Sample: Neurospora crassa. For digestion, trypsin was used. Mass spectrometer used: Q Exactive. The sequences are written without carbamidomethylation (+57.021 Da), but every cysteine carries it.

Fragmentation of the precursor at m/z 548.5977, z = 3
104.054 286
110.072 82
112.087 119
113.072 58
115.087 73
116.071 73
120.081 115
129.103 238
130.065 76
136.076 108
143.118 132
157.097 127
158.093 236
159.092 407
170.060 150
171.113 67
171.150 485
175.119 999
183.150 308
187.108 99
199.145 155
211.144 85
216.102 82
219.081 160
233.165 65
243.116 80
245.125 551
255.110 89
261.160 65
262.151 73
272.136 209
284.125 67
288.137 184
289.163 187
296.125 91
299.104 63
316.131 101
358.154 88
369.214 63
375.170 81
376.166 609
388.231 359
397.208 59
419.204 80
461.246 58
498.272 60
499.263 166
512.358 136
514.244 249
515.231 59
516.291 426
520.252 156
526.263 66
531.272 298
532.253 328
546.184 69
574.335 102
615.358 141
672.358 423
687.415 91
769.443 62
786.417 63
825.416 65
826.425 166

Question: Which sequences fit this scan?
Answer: VVWEDDNGNVQVNR (confidence 0.99)

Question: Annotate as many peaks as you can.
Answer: 112.087 [imm R-NH3]; 158.093 [y1-NH3]; 159.092 [imm W]; 171.150 [a2]; 175.119 [y1]; 199.145 [b2]; 272.136 [y2-NH3]; 289.163 [y2]; 388.231 [y3]; 499.263 [y4-NH3]; 516.291 [y4]; 546.184 [int(WEDD)]; 615.358 [y5]; 786.417 [y7]

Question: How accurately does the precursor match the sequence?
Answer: Error +0.8 ppm vs. calculated m/z 548.5973.

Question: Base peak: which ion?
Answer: m/z 175.119 is labelled y1, which refers to the last residue (R), charge 1+.

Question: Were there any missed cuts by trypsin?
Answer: None present.